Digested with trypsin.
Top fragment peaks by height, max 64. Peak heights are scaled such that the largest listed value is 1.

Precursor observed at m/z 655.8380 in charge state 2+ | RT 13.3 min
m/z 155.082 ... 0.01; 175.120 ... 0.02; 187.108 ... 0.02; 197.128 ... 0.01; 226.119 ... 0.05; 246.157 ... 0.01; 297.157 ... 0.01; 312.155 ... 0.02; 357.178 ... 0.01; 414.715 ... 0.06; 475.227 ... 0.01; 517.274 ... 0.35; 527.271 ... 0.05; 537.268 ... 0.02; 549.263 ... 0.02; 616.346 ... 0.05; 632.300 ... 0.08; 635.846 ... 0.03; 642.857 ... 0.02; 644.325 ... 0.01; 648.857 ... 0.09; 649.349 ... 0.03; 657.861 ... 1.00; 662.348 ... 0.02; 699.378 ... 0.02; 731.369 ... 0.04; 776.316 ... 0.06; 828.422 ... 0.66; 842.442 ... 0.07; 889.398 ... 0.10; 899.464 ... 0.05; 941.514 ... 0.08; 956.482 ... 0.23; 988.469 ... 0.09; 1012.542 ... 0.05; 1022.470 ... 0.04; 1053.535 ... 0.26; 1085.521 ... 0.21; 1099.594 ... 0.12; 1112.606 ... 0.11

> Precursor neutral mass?
(m/z − 1.00728) × 2 = 1309.661 Da.

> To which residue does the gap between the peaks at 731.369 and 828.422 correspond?
That is a gap of 97.053, so it matches proline (P) (residue mass 97.053).

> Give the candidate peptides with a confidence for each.
SVAPGAPVDPTGSR, 99%

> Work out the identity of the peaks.
175.120 = y1 | 517.274 = y5 | 632.300 = y6 | 731.369 = y7 | 828.422 = y8 | 414.715 = y8(2+) | 899.464 = y9 | 956.482 = y10 | 1053.535 = y11 | 527.271 = y11(2+) | 187.108 = b2 | 155.082 = int(PG) | 197.128 = int(PV) | 226.119 = int(APG) | 297.157 = int(APGA) | 312.155 = int(PVD) | 537.268 = int(PGAPVD)

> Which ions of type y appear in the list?
y1, y5, y6, y7, y8, y9, y10 and y11.

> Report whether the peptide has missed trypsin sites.
No.

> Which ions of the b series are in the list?
b2.